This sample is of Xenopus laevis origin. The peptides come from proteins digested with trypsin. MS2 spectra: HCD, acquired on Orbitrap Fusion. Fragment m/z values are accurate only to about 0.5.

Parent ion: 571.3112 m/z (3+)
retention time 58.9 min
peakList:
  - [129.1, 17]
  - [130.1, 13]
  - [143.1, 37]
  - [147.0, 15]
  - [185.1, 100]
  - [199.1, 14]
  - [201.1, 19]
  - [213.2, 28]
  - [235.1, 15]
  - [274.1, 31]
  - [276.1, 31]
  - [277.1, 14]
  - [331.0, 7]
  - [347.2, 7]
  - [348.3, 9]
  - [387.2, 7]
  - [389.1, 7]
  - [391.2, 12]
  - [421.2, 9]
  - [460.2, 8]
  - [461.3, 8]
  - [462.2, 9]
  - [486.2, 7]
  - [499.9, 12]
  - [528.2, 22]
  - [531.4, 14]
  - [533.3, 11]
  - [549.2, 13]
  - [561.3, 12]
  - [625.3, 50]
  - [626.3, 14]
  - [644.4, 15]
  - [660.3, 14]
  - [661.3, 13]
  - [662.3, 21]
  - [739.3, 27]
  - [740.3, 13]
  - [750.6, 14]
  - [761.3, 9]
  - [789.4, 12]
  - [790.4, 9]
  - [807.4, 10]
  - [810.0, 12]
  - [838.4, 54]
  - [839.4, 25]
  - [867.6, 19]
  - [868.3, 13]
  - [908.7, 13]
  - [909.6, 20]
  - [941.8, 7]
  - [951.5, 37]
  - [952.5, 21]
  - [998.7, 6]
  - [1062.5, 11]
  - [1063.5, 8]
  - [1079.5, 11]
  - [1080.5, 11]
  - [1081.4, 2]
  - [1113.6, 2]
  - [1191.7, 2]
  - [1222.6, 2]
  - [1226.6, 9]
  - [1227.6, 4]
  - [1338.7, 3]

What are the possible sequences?
VLSGEFQIVNPHLMK
Estimated probability: 0.99

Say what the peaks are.
129.1  y1-H2O
147.0  y1
185.1  a2
213.2  b2
391.2  y3
486.2  b5
528.2  y4
625.3  y5
626.3  y5 iso1
739.3  y6
740.3  y6 iso1
750.6  y13++
761.3  b7
807.4  y14++
838.4  y7
839.4  y7 iso1
951.5  y8
952.5  y8 iso1
1079.5  y9
1226.6  y10
1227.6  y10 iso1
1338.7  y11-NH3

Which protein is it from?
Ribonucleoside-diphosphate reductase (rrm1.L, Q6GM88), residues 629 to 643 (shared; other genes: 4).

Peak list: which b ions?
b2, b5 and b7.